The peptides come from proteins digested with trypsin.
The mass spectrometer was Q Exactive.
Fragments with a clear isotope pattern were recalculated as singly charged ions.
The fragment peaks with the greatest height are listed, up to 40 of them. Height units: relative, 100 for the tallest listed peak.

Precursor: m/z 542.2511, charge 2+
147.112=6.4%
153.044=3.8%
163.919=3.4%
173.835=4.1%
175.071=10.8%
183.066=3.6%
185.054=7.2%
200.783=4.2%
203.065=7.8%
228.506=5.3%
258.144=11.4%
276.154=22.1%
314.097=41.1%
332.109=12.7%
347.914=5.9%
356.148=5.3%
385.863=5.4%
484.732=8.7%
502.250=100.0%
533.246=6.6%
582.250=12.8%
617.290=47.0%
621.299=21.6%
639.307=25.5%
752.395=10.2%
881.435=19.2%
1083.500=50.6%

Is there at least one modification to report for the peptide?
Nope.

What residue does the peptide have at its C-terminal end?
K (lysine).

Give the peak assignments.
y_4 502.250
b_3-H2O 314.097
y_5 639.307
y_2 276.154
y_5-H2O 621.299
y_7 881.435
b_5 582.250
b_3 332.109
y_2-H2O 258.144
a_2 175.071
y_6 752.395
y_8++ 484.732
b_2 203.065
b_2-H2O 185.054
parent-H2O++ 533.246
y_1 147.112

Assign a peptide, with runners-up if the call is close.
DSELHPEEK
Certainty: secure

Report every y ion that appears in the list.
y1, y2, y4, y5, y6, y7 and y8.

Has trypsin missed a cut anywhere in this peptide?
None.